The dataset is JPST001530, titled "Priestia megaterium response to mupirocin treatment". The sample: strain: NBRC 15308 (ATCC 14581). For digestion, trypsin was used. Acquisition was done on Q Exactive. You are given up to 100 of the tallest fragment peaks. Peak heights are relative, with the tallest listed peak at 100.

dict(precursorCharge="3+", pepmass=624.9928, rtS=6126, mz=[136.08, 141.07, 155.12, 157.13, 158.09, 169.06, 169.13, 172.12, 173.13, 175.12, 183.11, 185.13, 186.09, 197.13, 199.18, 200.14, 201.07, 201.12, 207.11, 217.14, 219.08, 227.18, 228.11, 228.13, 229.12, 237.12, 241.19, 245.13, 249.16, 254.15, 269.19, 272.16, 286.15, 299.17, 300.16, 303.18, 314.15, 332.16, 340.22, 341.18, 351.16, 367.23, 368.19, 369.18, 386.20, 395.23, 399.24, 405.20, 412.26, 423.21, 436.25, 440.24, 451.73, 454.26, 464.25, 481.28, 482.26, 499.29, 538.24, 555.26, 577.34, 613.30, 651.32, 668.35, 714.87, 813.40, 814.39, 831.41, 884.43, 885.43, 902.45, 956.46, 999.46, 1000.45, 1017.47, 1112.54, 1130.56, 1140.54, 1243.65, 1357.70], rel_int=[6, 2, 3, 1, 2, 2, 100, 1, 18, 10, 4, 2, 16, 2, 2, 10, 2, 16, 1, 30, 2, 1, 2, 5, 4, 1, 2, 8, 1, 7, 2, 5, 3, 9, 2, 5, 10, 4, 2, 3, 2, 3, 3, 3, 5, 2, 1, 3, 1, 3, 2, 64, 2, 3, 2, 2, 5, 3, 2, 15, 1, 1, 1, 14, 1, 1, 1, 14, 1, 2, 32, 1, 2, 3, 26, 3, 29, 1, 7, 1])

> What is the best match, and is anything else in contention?
LMSLANILDAYIDHQR [99%]

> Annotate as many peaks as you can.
{"y1": 175.12, "y2": 303.18, "y3": 440.24, "y4": 555.26, "y5": 668.35, "y6": 831.41, "y7": 902.45, "y7++": 451.73, "y8": 1017.47, "y9": 1130.56, "y10": 1243.65, "y11": 1357.70, "y12++": 714.87, "b2": 245.13, "b3": 332.16, "y1-NH3": 158.09, "y2-NH3": 286.15, "y3-NH3": 423.21, "y4-NH3": 538.24, "y5-NH3": 651.32, "y6-H2O": 813.40, "y6-NH3": 814.39, "y7-H2O": 884.43, "y7-NH3": 885.43, "y8-H2O": 999.46, "y8-NH3": 1000.45, "y9-H2O": 1112.54, "b3-H2O": 314.15, "b6-NH3": 613.30, "a2": 217.14, "internal LA-CO": 157.13, "internal SL-CO": 173.13, "internal SL-H2O": 183.11, "internal LA": 185.13, "internal AN": 186.09, "internal IL-CO": 199.18, "internal NI-CO": 200.14, "internal MS-H2O": 201.07, "internal SL": 201.12, "internal MS": 219.08, "internal IL": 227.18, "internal NI": 228.13, "internal LD": 229.12, "internal SLA-H2O": 254.15, "internal SLA": 272.16, "internal LAN": 299.17, "internal LDA": 300.16, "internal SLAN": 386.20, "internal LANI": 412.26, "imm Y": 136.08}

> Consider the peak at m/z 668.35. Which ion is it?
The peak at m/z 668.35 is y5: the last 5 residues (IDHQR), charge 1+.

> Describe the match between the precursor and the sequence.
The mass error is +0.1 ppm, as the calculated m/z is 624.9927.

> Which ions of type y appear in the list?
y1, y2, y3, y4, y5, y6, y7, y8, y9, y10, y11 and y12.